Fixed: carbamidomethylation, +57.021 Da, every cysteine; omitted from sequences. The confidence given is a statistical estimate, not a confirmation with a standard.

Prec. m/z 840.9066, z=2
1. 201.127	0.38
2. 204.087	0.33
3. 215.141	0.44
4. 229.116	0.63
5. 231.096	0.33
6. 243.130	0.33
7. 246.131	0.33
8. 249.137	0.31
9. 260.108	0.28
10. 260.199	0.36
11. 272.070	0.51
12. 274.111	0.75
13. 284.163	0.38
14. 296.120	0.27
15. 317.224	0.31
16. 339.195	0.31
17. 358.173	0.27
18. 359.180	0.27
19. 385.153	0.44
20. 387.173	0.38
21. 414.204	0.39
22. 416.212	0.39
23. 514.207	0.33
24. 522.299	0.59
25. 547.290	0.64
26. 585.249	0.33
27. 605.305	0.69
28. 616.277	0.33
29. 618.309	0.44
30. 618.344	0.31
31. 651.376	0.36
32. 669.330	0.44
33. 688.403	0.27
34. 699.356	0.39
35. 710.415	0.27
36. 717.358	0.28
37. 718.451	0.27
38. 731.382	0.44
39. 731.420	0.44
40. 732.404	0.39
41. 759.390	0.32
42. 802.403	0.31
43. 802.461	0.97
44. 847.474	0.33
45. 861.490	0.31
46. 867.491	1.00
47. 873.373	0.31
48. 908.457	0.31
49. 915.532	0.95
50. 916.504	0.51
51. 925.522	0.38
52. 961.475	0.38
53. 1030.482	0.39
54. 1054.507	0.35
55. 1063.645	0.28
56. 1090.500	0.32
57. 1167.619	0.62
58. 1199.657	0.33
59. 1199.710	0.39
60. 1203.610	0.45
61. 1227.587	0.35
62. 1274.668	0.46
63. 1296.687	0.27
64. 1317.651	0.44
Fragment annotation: [(260.199, "y2 +LK"), (522.299, "y4 +DF"), (1054.507, "y8"), (1167.619, "y9 +L"), (272.070, "b2 +[Gln->pyro-Glu]-QC"), (385.153, "b3 +I"), (514.207, "b4 +E"), (908.457, "y7-NH3")]
Candidate: [Gln->pyro-Glu]-QCIELEQQFDFLK
Match confidence: 90%
Runners-up: none found
Formula: C76H113N17O24S | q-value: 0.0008 | Source protein: Dr1-associated corepressor (DRAP1, Q14919) | Taxon: Homo sapiens | Observed mass: 1679.799 Da | Stretches of unproven order: Q1-C2, E6-F9, D10-F11, L12-K13

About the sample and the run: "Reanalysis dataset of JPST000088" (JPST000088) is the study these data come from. The biological source of the sample is Homo sapiens. Raw data were re-searched with three search engines and a combined score under target-decoy FDR control. Runs are repeated analyses of the same fibroblast line, with no experimental groups. Peptides were produced with trypsin as the protease. For these measurements the instrument was TripleTOF 5600.